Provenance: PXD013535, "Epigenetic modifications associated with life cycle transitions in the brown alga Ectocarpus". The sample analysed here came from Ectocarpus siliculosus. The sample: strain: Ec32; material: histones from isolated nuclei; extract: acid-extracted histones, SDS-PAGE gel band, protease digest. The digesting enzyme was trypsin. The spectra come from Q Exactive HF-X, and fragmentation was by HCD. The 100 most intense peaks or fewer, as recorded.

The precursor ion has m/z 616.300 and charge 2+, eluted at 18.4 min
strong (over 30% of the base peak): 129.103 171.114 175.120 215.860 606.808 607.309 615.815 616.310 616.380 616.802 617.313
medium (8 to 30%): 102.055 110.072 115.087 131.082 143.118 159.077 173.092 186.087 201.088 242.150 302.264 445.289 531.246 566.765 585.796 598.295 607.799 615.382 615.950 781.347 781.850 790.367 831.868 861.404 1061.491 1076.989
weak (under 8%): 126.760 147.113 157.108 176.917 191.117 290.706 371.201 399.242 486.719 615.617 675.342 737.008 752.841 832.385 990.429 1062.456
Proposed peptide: VAAEADDDKAAR, 99%
Modifications: none | Calculated monoisotopic mass: 1230.5840 Da | Backbone bonds with an ion: 8 of 11 | Taxon: Ectocarpus siliculosus
Ions assigned:
immonium E 102.055
a2 143.118
y1-H2O 157.108
b2 171.114
y1 175.120
b3 242.150
y4 445.289
y9-H2O^2+ 486.719
y10^2+ 531.246
y11^2+ 566.765
y6 675.342
y7 790.367
y8 861.404
y10 1061.491